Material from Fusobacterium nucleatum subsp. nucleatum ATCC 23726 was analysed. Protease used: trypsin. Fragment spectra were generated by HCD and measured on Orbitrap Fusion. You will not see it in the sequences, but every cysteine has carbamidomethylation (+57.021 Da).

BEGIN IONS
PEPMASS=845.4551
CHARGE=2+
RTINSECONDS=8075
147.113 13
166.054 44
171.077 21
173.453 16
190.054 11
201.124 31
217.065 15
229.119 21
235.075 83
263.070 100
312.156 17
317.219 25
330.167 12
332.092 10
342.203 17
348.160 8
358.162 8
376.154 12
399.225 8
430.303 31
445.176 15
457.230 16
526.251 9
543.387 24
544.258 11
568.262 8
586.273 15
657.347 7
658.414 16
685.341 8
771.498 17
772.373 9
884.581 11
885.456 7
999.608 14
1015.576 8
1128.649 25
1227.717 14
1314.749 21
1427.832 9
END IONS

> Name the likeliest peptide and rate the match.
N(deam)M(ox)LSVEDILDILGIK (prob. 99%)

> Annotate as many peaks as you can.
147.113,y(1)
201.124,internal LS
229.119,internal VE
235.075,a(2)
263.070,b(2)
312.156,b(3)-64
317.219,y(3)
342.203,internal DIL
348.160,a(3)
358.162,internal EDI
376.154,b(3)
399.225,internal DILG
430.303,y(4)
445.176,b(4)-18
457.230,internal VEDI
543.387,y(5)
658.414,y(6)
771.498,y(7)
884.581,y(8)
999.608,y(9)
1128.649,y(10)
1227.717,y(11)
1314.749,y(12)
1427.832,y(13)

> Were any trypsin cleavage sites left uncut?
Missed cleavages: none.

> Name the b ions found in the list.
b2 and b3.

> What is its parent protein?
Septum site-determining protein MinD (minD, D5RC51), residues 184 to 198.

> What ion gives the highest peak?
The peak at m/z 263.070 belongs to b(2), i.e. the first 2 residues (NM), charge 1+.